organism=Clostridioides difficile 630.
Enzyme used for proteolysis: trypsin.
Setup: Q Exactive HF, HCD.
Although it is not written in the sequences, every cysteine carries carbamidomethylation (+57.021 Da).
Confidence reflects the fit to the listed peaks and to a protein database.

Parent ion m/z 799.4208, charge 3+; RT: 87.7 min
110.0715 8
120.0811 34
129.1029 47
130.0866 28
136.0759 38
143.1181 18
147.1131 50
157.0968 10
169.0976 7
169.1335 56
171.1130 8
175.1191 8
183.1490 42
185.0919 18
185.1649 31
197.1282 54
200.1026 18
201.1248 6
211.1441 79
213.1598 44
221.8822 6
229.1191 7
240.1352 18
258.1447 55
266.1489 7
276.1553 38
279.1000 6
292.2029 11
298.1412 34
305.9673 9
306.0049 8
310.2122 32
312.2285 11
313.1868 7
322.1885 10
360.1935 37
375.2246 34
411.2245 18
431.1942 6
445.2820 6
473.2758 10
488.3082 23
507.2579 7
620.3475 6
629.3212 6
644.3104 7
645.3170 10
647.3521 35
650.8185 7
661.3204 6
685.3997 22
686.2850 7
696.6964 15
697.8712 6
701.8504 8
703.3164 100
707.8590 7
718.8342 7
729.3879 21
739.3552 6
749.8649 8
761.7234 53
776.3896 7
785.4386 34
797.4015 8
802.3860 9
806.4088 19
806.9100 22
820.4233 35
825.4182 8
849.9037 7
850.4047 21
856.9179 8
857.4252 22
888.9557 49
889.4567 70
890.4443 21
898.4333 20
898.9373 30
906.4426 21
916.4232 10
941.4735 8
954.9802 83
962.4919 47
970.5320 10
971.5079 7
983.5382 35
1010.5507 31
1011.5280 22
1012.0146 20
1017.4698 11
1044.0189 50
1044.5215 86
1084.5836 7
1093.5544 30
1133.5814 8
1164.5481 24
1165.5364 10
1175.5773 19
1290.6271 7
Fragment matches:
| m/z | ion |
|---|---|
| 147.1131 | y1 |
| 276.1553 | y2 |
| 375.2246 | y3 |
| 488.3082 | y4 |
| 785.4386 | y7 |
| 983.5382 | y9 |
| 1084.5836 | y10 |
| 820.4233 | y16(2+) |
| 888.9557 | y17(2+) |
| 962.4919 | y18(2+) |
| 1044.0189 | y19(2+) |
| 1093.5544 | y20(2+) |
| 761.7234 | y21(3+) |
| 211.1441 | b2 |
| 310.2122 | b3 |
| 473.2758 | b4 |
| 620.3475 | b5 |
| 970.5320 | b8 |
| 806.4088 | b15(2+) |
| 890.4443 | b17(2+) |
| 954.9802 | b18(2+) |
| 1011.5280 | b19(2+) |
| 129.1029 | y1-H2O |
| 130.0866 | y1-NH3 |
| 258.1447 | y2-H2O |
| 1133.5814 | y21-NH3(2+) |
| 292.2029 | b3-H2O |
| 797.4015 | b15-H2O(2+) |
| 183.1490 | a2 |
| 445.2820 | a4 |
| 169.0976 | PA internal |
| 169.1335 | PV-CO internal |
| 185.1649 | IV-CO internal |
| 197.1282 | PV internal |
| 201.1248 | VE-CO internal |
| 213.1598 | IV internal |
| 229.1191 | VE internal |
| 298.1412 | PAE internal |
| 360.1935 | PVY internal |
| 411.2245 | PAEI internal |
| 431.1942 | MTPT internal |
| 507.2579 | PVYF internal |
| 110.0715 | immonium H |
| 120.0811 | immonium F |
| 136.0759 | immonium Y |
| 806.9100 | b15(2+) iso1 |
| 889.4567 | y17(2+) iso1 |
| 1044.5215 | y19(2+) iso1 |
Plausible peptides: {"LPVYFHGRPGGMTPTPAEIVEK": "confident, 99%"}
Modified residues: none | Formula: C110H170N28O30S | Calculated mass: 2395.2358 Da | Mass error: +2.0 ppm | Share of listed intensity explained: 68% | Bond coverage: 15 of 21 | From protein: Ferredoxin/flavodoxin oxidoreductase,alpha subunit (CD630_01160, Q18CK8) | Position in protein: 323-344 | Observed mass: 2395.241 Da